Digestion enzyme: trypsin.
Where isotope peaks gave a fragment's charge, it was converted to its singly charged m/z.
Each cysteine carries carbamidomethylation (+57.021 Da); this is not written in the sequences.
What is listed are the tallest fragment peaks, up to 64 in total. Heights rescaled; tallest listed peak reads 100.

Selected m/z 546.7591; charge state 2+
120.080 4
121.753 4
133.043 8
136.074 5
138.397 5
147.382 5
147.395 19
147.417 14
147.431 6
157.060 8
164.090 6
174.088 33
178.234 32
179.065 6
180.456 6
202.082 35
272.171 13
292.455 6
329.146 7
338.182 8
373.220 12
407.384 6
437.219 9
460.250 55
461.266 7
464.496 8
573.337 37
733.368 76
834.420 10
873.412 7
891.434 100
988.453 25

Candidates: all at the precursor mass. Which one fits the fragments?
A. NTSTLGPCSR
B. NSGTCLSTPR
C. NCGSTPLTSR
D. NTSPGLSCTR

Best fit: B
Tally of matched b and y ions: 0 for A, 8 for B, 1 for C and 0 for D.

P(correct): 99%
Assigned peaks: 133.043 -> immonium C(cam); 174.088 -> a2+; 202.082 -> b2+; 272.171 -> y2+; 373.220 -> y3+; 437.219 -> y8-H2O++; 460.250 -> y4+; 573.337 -> y5+; 733.368 -> y6+; 834.420 -> y7+; 891.434 -> y8+